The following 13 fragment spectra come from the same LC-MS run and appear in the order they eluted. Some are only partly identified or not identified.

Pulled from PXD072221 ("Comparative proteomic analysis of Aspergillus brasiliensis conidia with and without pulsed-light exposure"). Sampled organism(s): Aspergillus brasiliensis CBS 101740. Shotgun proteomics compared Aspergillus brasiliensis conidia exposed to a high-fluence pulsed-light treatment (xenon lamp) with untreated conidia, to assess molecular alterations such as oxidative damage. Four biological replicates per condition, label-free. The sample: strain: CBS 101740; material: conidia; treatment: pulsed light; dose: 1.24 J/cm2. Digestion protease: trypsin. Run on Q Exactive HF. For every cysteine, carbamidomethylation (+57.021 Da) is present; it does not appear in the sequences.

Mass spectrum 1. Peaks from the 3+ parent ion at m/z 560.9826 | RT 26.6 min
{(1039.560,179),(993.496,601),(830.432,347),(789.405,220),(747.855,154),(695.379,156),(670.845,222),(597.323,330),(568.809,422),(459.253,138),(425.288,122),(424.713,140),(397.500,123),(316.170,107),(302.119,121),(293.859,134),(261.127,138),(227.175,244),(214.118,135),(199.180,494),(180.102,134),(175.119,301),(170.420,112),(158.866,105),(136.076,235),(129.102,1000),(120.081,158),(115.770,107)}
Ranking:
* IILM(ox)GPPGAGKGTQAPR with an M+1 precursor (fairly confident)
Modifications: oxidation on M4 | Backbone bonds with an ion: 6 of 16
Explained peaks: 175.12 y1, 199.18 a2, 227.18 b2, 302.12 int. M(ox)GP, 568.81 y12 2+, 597.32 y13 2+, 670.85 y14 2+, 1039.56 y11

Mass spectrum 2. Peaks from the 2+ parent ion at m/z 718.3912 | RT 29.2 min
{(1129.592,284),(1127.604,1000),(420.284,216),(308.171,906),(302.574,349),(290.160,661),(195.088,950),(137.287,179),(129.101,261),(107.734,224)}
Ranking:
* HGIPGGGIATGAEGIK with an M+1 precursor (tentative)
Explained peaks: 129.10 y1-H2O, 195.09 b2, 290.16 b3-H2O, 308.17 b3, 1127.60 y13

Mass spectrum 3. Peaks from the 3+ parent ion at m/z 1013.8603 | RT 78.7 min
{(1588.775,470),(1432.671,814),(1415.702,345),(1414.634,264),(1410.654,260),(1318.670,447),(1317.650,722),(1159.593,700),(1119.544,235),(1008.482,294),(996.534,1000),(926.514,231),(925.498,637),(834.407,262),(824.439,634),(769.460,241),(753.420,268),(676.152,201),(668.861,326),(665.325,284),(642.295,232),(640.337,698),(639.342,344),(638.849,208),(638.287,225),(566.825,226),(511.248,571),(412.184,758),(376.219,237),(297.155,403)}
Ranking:
* ATPAQDVKPPVSLFGVDGTYATALYTASAK (fairly confident)
Modifications: none | Backbone bonds with an ion: 10 of 29
Explained peaks: 297.16 int. PAQ, 376.22 y4, 412.18 int. PAQD, 511.25 int. PAQDV, 639.34 int. PAQDVK, 640.34 y6, 665.33 b7-H2O, 753.42 y7, 824.44 y8, 925.50 y9, 996.53 y10, 1159.59 y11, 1317.65 y13, 1432.67 y14, 1588.78 y16

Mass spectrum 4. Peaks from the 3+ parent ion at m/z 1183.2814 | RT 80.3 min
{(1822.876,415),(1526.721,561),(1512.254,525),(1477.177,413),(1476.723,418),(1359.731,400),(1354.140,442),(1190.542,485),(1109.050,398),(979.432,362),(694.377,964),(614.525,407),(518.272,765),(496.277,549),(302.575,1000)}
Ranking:
* IRFFAERDPAAIPWSTTGAEYVVESTGVFTTK with an M+1 precursor (tentative)
Explained peaks: 496.28 y4, 518.27 b8 2+, 694.38 b12 2+, 1109.05 b20 2+, 1476.72 b27 2+

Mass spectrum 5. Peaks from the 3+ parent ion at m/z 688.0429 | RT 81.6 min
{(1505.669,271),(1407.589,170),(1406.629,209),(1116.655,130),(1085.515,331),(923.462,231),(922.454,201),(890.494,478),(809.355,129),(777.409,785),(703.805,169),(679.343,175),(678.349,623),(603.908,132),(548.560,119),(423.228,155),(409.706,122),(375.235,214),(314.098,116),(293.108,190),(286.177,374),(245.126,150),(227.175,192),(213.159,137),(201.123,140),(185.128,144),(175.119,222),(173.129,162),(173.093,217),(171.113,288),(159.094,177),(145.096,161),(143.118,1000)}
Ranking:
* LLMANGELTNILVSTDVTR with an M+2 precursor (fairly confident)
Modifications: none | Backbone bonds with an ion: 5 of 18
Explained peaks: 175.12 y1, 227.18 b2, 375.24 y3, 777.41 y7, 890.49 y8

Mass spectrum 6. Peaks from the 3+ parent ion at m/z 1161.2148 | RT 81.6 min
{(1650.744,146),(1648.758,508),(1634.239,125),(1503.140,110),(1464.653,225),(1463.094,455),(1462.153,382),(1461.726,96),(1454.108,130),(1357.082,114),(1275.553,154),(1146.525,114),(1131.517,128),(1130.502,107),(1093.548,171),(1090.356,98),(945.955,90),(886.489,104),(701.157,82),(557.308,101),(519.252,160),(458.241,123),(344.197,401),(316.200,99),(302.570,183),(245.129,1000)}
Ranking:
* NVPFVPISGFNGDNMLEPSPNCPWYKGWEK with an M+2 precursor (fairly confident)
Modifications: only the fixed ones | Backbone bonds with an ion: 8 of 29
Explained peaks: 344.20 int. VPF, 458.24 b4, 519.25 y4, 557.31 b5, 945.96 y15 2+, 1093.55 y8, 1357.08 y23 2+, 1462.15 y25 2+, 1464.65 y11, 1648.76 y13

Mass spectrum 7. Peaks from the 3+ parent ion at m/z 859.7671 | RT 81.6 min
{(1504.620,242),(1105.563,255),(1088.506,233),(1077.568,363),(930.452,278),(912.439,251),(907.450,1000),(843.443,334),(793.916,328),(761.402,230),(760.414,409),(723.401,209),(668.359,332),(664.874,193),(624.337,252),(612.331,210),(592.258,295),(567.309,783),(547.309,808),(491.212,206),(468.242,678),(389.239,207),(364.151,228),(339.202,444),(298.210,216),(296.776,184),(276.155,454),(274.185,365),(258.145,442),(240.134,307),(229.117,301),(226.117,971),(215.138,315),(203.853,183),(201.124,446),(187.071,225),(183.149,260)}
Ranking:
* GVPQIEVTFDLDAN(deam)GIM(ox)NVSAIEK (tentative)
* GVPQIEVTFDLDANGIM(ox)NVSAIEK with an M+1 precursor (tentative)
Explained peaks under the best match: 258.15 y2-H2O, 276.16 y2, 339.20 int. PQI, 364.15 int. TFD, 389.24 y3, 468.24 int. PQIE, 491.21 int. FDLD, 547.31 y5, 567.31 int. PQIEV, 624.34 b6, 668.36 int. PQIEVT, 723.40 b7, 760.41 y7, 907.45 y8, 1077.57 y10

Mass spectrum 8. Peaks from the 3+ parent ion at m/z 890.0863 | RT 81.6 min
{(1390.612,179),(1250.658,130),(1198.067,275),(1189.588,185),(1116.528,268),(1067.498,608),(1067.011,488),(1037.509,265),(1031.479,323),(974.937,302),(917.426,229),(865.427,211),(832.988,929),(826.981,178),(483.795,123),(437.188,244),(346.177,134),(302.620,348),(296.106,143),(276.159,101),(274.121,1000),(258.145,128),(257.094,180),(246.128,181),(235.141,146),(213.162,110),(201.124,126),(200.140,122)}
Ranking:
* LCYVALDFEQEIQTASQSSSLEK with a sodium ion in place of a proton (+21.982 Da); the site is not settled (tentative)
Explained peaks: 201.12 int. SL, 246.13 a2, 258.15 y2-H2O, 274.12 b2, 276.16 y2, 437.19 b3, 865.43 y8, 917.43 y16 2+, 974.94 y17 2+, 1031.48 y18 2+, 1037.51 y10, 1067.01 y19 2+, 1116.53 y20 2+, 1198.07 y21 2+, 1390.61 b11

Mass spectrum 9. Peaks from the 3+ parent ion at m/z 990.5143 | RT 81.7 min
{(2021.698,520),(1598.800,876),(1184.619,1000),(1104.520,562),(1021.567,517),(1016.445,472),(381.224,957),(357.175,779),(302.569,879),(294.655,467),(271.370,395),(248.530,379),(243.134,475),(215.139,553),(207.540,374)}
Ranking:
* LENVTVLGDDVTIADEVYVNGGSILPHK with an M+2 precursor (tentative)
Explained peaks: 215.14 a2, 243.13 b2, 357.18 b3, 381.22 y3, 1021.57 y10, 1184.62 y11, 1598.80 y15

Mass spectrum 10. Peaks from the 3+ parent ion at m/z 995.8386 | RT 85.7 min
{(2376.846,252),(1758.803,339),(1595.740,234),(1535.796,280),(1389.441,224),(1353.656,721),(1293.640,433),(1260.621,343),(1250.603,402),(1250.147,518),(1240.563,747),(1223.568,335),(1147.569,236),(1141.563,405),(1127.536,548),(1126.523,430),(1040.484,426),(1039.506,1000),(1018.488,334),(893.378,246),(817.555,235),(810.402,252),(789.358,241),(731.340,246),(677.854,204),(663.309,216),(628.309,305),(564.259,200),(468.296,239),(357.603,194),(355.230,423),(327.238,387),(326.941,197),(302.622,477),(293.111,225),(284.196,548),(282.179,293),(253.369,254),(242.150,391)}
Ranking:
* LGLALNFSVFYYEILNSPDQACHLAK with an M+2 precursor (leaning)
* LGLALN(deam)FSVFYYEILNSPDQACHLAK with an M+1 precursor (doubtful)
Explained peaks under the best match: 242.15 int. GLA, 284.20 b3, 327.24 a4, 355.23 b4, 468.30 y4, 810.40 y7-NH3, 1039.51 y9, 1126.52 y10, 1127.54 y10 isotope, 1223.57 y11-NH3, 1240.56 y11, 1353.66 y12

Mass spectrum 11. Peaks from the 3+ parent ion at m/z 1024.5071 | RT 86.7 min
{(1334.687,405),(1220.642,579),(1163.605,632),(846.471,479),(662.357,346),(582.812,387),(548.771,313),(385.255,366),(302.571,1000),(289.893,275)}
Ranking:
* GTEDLDFFIGDEALAAANGPGYAINYPIR with an M+1 precursor (tentative)
Explained peaks: 385.26 y3, 662.36 y5, 846.47 y7, 1163.61 y10, 1220.64 y11, 1334.69 y12

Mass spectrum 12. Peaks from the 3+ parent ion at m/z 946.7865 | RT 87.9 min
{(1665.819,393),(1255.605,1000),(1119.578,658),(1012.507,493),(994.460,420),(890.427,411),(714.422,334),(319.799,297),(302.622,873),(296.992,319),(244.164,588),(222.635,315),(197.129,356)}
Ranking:
* AEDLIDFFPNGSYIGWSGFTGVGYPK with an M+1 precursor (tentative)
* AEDLIDFFPN(deam)GSYIGWSGFTGVGYPK (doubtful)
Explained peaks under the best match: 244.16 y2, 1012.51 y10, 1255.61 y12

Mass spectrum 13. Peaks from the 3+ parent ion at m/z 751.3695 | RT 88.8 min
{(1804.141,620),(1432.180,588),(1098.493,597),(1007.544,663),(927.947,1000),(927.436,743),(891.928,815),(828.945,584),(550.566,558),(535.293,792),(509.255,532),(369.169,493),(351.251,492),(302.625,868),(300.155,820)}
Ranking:
* LGEVAVSSDAFFPFIDNVFR plus a sodium ion in place of a proton (+21.982 Da), site not determined (tentative)
Explained peaks: 300.16 b3, 535.29 y4, 891.93 y15 2+, 927.44 y16 2+, 1007.54 y8, 1098.49 b11